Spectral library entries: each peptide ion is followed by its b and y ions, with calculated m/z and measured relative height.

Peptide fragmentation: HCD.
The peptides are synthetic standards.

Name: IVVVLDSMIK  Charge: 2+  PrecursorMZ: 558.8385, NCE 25
(904.517,999) y8
(213.160,519) b2
(805.449,330) y7
(706.380,270) y6
(312.228,150) b3
(593.296,80) y5
(452.762,70) y8++
(1003.586,70) y9
(411.297,50) b4
(147.113,30) y1
(478.269,30) y4
(524.381,20) b5
(260.197,10) y2

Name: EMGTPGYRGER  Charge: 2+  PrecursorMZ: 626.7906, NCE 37
(175.119,999) y1
(417.714,793) y7++
(562.269,602) y10++
(834.422,317) y7
(261.090,285) b2
(361.183,254) y3
(496.749,222) y9++
(318.112,190) b3
(1078.462,190) b10
(992.491,127) y9
(468.238,95) y8++
(949.420,48) b9
(304.162,32) y2

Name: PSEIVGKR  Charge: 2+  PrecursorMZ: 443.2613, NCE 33
(788.462,999) y7
(701.430,380) y6
(572.388,320) y5
(459.304,310) y4
(175.119,300) y1
(360.235,210) y3
(314.135,170) b3
(185.092,140) b2
(394.735,60) y7++
(427.219,50) b4
(303.214,30) y2

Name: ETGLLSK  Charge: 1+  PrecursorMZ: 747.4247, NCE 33
(234.145,999) y2
(288.119,949) b3
(347.229,939) y3
(401.203,759) b4
(147.113,420) y1
(517.334,420) y5
(618.382,240) y6
(514.287,170) b5
(460.313,130) y4
(231.098,110) b2